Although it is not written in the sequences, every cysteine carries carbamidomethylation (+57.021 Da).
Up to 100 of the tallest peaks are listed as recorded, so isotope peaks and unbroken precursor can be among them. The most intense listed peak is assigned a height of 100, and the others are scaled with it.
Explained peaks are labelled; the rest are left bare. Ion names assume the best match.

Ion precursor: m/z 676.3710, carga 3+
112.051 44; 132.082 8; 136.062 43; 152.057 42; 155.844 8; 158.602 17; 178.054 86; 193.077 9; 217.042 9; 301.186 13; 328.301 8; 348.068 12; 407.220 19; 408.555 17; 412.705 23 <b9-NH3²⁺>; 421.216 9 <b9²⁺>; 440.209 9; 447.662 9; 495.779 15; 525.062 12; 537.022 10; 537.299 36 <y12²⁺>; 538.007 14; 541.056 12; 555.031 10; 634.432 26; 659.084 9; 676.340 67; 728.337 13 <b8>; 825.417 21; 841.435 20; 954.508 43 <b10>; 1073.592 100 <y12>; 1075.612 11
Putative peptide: GGRGASQNIIPSSTGAAKAVGK
Match probability: 0.60
Competing matches: none found

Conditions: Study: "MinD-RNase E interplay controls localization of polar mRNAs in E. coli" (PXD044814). The sample under study is from Escherichia coli. Experimental condition: strain: chi1488 (minicell-producing); material: minicells (cell poles); extract: anti-GFP pull-down of MS2-GFP-bound RNA, on-bead tryptic digest. Protease used: trypsin. The instrument was Q Exactive Plus. Where isotope peaks gave a fragment's charge, it was converted to its singly charged m/z.